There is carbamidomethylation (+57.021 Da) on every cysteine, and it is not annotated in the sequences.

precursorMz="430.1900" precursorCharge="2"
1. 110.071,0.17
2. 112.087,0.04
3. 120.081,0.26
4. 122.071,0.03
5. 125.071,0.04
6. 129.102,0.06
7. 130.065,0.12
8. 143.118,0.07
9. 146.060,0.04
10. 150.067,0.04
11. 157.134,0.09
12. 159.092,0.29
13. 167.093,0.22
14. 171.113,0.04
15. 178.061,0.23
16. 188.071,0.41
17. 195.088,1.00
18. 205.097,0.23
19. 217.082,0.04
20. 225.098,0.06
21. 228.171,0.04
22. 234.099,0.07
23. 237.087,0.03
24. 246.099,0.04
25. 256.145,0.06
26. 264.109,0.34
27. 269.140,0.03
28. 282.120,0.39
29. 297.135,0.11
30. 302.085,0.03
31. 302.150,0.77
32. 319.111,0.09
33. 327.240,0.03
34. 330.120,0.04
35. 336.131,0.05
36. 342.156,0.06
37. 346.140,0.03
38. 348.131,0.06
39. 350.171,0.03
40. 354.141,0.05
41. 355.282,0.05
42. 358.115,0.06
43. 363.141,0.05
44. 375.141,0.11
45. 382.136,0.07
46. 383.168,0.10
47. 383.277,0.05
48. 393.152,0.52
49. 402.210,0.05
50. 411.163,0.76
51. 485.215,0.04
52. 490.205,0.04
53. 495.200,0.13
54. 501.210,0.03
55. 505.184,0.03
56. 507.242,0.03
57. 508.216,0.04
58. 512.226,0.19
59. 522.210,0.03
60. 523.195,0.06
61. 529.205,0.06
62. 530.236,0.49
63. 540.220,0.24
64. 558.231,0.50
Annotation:
b2: 195.09
y2: 302.15
b4: 411.16
b4-H2O: 393.15
b5: 558.23
a5: 530.24
b3: 282.12
b3-H2O: 264.11
imm W: 159.09
imm F: 120.08
b5-H2O: 540.22
y1: 205.10
a2: 167.09
imm H: 110.07
a4: 383.17
internal-HS: 225.10
internal-HSE: 354.14
internal-HSE-H2O: 336.13
internal-SE: 217.08
internal-HSEF: 501.21
Likeliest peptide: GHSEFPW, secure, 99%
Precursor mass error: -0.7 ppm | Matched intensity: 68% | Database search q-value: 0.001 | Residues the ladder does not order: G1-H2

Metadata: Source species: Caenorhabditis elegans. Proteins were proteolysed with chymotrypsin.